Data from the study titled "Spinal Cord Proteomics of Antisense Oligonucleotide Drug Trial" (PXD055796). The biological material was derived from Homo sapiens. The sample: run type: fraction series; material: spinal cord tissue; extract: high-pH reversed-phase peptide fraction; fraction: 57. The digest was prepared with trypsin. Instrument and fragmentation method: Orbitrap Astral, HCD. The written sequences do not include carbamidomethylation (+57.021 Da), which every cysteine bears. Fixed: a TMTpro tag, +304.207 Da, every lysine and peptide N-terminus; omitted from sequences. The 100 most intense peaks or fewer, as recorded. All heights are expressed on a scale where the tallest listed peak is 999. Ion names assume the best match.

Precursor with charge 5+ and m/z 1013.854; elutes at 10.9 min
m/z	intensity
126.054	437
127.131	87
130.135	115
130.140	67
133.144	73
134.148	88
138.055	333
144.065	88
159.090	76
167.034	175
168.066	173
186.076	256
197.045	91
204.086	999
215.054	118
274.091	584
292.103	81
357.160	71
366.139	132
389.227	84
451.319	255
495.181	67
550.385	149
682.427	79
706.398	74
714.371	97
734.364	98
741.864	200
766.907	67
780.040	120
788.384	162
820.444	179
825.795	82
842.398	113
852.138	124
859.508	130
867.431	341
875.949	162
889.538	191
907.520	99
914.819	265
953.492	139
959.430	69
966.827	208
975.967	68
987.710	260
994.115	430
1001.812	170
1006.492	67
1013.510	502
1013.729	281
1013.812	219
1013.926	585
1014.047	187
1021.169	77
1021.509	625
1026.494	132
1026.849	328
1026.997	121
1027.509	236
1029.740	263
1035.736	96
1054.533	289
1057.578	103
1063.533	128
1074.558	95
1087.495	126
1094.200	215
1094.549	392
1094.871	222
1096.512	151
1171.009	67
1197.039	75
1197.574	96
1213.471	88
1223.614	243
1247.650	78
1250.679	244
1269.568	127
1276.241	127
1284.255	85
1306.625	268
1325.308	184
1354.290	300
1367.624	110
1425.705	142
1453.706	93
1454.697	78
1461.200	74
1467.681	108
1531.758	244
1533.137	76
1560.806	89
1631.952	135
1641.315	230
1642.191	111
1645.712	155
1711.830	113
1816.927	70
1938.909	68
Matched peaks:
ion	m/z
y1	451.319
y2	550.385
y14	1938.909
b6	889.538
b13++	867.431
HexNAc fragment	138.055
HexNAc fragment	144.065
HexNAc-2H2O	168.066
HexNAc-H2O	186.076
HexNAc	204.086
NeuAc-H2O	274.091
NeuAc	292.103
HexHexNAc	366.139
Y0+++	1026.849
Y1+++	1094.549
Y1++	1641.315
reporter ion	127.131
reporter ion	130.135
reporter ion	130.140
reporter ion	133.144
reporter ion	134.148
Potential peptides:
- DGSIVIHNLDYSDNGTFTCDVK carrying about 1986 Da of N-glycan of unsettled composition, taking the precursor as the M+1 isotope peak | fairly confident
Precursor neutral mass: 5064.234 Da